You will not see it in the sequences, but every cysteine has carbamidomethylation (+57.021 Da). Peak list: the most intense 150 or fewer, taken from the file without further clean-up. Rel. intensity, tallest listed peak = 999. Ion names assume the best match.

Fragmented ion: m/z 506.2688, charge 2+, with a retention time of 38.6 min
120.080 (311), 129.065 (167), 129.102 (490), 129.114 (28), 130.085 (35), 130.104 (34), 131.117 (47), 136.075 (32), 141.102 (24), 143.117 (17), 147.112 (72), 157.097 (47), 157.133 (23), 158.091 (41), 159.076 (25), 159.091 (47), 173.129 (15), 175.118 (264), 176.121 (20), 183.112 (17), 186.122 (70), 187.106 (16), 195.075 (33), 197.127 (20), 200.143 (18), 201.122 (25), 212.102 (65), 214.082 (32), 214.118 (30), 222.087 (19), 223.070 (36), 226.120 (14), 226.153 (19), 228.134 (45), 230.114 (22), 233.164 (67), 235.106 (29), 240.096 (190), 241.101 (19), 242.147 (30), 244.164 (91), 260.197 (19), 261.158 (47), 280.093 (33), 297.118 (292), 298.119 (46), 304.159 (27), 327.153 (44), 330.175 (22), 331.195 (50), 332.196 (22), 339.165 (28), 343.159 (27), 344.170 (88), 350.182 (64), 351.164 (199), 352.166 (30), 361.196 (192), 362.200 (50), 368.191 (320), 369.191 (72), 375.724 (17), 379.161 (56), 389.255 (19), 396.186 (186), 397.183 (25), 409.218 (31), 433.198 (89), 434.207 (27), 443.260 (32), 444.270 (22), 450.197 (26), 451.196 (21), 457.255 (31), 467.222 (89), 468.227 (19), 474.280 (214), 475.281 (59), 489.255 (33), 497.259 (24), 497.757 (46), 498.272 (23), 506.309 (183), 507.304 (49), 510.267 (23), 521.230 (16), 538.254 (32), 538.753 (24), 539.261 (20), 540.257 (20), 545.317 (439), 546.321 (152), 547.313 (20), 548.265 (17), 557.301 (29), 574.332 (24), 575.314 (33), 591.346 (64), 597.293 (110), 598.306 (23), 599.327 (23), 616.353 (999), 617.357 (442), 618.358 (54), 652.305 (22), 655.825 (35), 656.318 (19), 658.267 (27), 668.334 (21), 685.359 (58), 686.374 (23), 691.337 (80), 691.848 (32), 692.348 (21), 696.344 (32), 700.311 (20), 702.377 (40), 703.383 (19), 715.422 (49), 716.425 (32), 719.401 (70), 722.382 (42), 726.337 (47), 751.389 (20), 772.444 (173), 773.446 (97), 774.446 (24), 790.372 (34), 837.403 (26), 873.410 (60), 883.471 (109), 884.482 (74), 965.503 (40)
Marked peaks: 175.118 = y1 +R, 361.196 = y2 +W, 474.280 = y3 +L, 545.317 = y4 +A, 616.353 = y5 +A, 715.422 = y6 +V, 772.444 = y7 +G, 240.096 = b2 +[-18.0106]-EQ, 297.118 = b3 +G, 396.186 = b4 +V, 467.222 = b5 +A, 538.254 = b6 +A, 158.091 = y1-NH3, 344.170 = y2-NH3, 457.255 = y3-NH3, 599.327 = y5-NH3, 883.471 = y8-NH3, 222.087 = b2-H2O, 223.070 = b2-NH3, 280.093 = b3-NH3, 379.161 = b4-NH3, 450.197 = b5-NH3, 521.230 = b6-NH3, 212.102 = a2, 368.191 = a4, 510.267 = a6, 497.259 = precursor-H2O++, 497.757 = precursor-NH3++, 129.102 = GV-CO internal, 157.097 = GV internal, 228.134 = GVA internal, 242.147 = VAA internal, 129.114 = imm(R), 159.091 = imm(W), 130.104 = GV-CO internal isotope, 176.121 = y1 isotope, 241.101 = b2 isotope, 298.119 = b3 isotope, 362.200 = y2 isotope, 369.191 = a4 isotope, 468.227 = b5 isotope, 475.281 = y3 isotope, 539.261 = b6 isotope, 546.321 = y4 isotope, 617.357 = y5 isotope, 618.358 = y5 2nd isotope, 716.425 = y6 isotope, 773.446 = y7 isotope, 774.446 = y7 2nd isotope
Candidate: [-18.0106]-EQGVAALWR [0.40] / another sequence or form [0.60]
Neutral mass: 1010.523 Da

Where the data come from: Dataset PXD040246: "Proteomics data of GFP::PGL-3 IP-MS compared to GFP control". Derived from Caenorhabditis elegans. Sample details: material: embryos; treatment: heat stress (26 °C); extract: GFP-Trap immunoprecipitation. Proteins were cut into peptides with trypsin. MS2 spectra: HCD, acquired on Orbitrap Exploris 480.